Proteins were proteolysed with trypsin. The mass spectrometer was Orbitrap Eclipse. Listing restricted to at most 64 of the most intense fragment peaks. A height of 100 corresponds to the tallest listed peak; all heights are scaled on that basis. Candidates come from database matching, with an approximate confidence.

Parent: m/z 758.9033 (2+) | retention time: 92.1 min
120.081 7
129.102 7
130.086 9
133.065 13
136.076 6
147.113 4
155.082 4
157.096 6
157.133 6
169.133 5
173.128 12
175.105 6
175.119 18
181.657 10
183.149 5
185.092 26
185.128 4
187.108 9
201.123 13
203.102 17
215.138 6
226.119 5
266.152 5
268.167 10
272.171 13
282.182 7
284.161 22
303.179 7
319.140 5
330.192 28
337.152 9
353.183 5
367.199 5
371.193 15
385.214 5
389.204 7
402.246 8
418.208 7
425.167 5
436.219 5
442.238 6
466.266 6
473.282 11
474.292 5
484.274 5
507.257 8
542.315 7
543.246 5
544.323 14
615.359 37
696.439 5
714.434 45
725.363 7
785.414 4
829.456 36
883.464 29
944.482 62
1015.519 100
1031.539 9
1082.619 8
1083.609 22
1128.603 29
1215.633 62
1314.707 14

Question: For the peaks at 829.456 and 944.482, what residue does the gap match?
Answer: Between the peaks lies a gap of 115.026, matching aspartate (D), for which the residue mass is 115.027.

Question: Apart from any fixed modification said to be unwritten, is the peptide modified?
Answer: Negative.

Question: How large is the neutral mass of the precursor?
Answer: 1515.792 Da, where the mass equals 2 times (m/z − 1.00728).

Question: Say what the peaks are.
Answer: 175.119 [y1], 303.179 [y2], 402.246 [y3], 473.282 [y4], 544.323 [y5], 615.359 [y6], 714.434 [y7], 829.456 [y8], 944.482 [y9], 1015.519 [y10], 1128.603 [y11], 1215.633 [y12], 1314.707 [y13], 203.102 [b2], 389.204 [b4], 185.092 [b2-H2O], 284.161 [b3-H2O], 371.193 [b4-H2O], 484.274 [b5-H2O], 175.105 [a2], 157.133 [internal LA-CO], 173.128 [internal TV-CO], 185.128 [internal LA], 187.108 [internal VS], 201.123 [internal TV]

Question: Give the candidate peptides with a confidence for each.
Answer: TTVSLADDVAAAVQR (near certain)

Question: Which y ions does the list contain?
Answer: y1, y2, y3, y4, y5, y6, y7, y8, y9, y10, y11, y12 and y13.

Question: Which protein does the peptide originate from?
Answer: Ribbon-helix-helix protein CopG domain-containing protein (Rv2132, O06243), residues 3 to 17.